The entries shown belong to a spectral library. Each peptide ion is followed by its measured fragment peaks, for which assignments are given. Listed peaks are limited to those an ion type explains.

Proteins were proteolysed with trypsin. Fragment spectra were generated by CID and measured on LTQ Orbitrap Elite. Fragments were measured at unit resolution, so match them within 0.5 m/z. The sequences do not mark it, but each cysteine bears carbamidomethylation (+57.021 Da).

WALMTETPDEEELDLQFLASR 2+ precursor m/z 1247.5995
446.22=4% = y4
585.28=5% = b5-H2O
593.30=17% = y5
594.42=8% = y5 M+1
714.39=6% = b6-H2O
721.44=17% = y6
722.43=9% = y6 M+1
815.37=18% = b7-H2O
833.39=8% = b7
834.44=17% = y7
835.54=9% = y7 M+1
949.57=19% = y8
950.57=13% = y8 M+1
997.14=6% = y17++
1062.66=26% = y9
1063.48=12% = y9 M+1
1119.21=9% = y19++
1156.43=4% = b10-H2O
1174.39=5% = b10
1191.62=9% = y10
1192.70=8% = y10 M+1
1320.78=10% = y11
1321.88=5% = y11 M+1
1449.74=11% = y12
1450.92=8% = y12 M+1
1564.61=9% = y13
1565.79=4% = y13 M+1
1644.77=6% = y14-NH3
1660.68=5% = b14
1661.76=100% = y14
1662.80=74% = y14 M+1
1762.84=26% = y15
1763.79=31% = y15 M+1
1892.04=8% = y16
1892.89=9% = y16 M+1
1901.98=11% = b16
1902.87=4% = b16 M+1
1992.98=11% = y17
1993.96=16% = y17 M+1
Estimated confidence: 0.90

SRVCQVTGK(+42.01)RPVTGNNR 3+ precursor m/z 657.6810
244.13=4% = b2
343.21=7% = b3
460.37=53% = y4
461.26=7% = y4 M+1
503.18=5% = b4
561.23=24% = y5
562.29=11% = y5 M+1
570.96=18% = y10++
607.98=77% = b10++
621.52=42% = y11++
631.41=17% = b5
632.31=6% = b5 M+1
643.28=45% = y6-NH3
644.10=10% = y6-NH3 M+1
671.03=15% = y12++
706.00=17% = b12++
730.47=12% = b6
731.38=4% = b6 M+1
734.96=29% = y13++
740.38=9% = y7-NH3
757.32=100% = y7
758.40=39% = y7 M+1
784.90=5% = b14++
815.10=45% = y14++
831.48=10% = b7
832.52=5% = b7 M+1
842.16=24% = b15++
864.60=62% = y15++
888.44=7% = b8
899.17=37% = b16++
1058.51=7% = b9
Estimated confidence: 0.99